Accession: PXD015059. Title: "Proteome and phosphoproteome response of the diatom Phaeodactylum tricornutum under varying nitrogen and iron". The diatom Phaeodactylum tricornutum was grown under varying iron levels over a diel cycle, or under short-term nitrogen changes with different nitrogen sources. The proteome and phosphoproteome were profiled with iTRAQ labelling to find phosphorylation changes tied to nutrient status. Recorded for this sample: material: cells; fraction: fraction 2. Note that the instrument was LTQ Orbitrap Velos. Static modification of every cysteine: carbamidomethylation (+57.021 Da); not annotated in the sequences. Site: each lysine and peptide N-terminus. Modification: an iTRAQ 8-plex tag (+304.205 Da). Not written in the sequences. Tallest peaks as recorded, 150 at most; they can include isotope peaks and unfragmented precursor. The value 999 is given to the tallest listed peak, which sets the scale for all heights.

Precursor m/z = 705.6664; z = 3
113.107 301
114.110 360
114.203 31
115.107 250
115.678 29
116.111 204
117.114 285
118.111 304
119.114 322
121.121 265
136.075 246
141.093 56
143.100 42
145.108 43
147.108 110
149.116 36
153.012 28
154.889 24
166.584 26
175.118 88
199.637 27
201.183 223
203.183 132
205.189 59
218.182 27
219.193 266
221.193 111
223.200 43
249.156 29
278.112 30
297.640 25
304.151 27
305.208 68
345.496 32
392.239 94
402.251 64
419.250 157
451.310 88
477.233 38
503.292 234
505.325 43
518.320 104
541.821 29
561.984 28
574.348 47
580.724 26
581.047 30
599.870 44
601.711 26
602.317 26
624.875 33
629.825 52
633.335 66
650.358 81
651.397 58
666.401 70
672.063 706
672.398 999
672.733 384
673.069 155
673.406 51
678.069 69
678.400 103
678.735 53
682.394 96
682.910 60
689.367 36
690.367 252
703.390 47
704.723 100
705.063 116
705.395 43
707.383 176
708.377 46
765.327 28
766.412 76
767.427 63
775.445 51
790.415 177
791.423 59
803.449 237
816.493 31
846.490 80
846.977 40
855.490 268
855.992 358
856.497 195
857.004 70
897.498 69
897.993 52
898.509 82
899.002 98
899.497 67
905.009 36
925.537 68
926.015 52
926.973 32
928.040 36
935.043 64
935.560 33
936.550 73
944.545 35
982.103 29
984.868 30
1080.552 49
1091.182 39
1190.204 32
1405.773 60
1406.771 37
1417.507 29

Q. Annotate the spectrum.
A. [(175.118, "y1"), (402.251, "y4"), (503.292, "y5"), (650.358, "y6"), (707.383, "y7"), (419.250, "b1"), (518.320, "b2"), (633.335, "b3"), (690.367, "b4"), (803.449, "b5"), (1080.552, "b7"), (689.367, "y7-18"), (790.415, "y8-98"), (136.075, "imm Y"), (305.208, "whole tag"), (113.107, "reporter"), (114.110, "reporter"), (115.107, "reporter"), (116.111, "reporter"), (117.114, "reporter"), (118.111, "reporter"), (119.114, "reporter"), (121.121, "reporter"), (708.377, "y7 isotope"), (791.423, "y8-98 isotope")]

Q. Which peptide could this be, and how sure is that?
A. NVDGLYNM(ox)T(ph)GFTGAVR 98%

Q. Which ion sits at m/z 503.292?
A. The peak at m/z 503.292 comes from y5, that is, the last 5 residues (TGAVR), charge 1+.

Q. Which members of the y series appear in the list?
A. y1, y4, y5, y6 and y7.

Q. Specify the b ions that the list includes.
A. b1, b2, b3, b4, b5 and b7.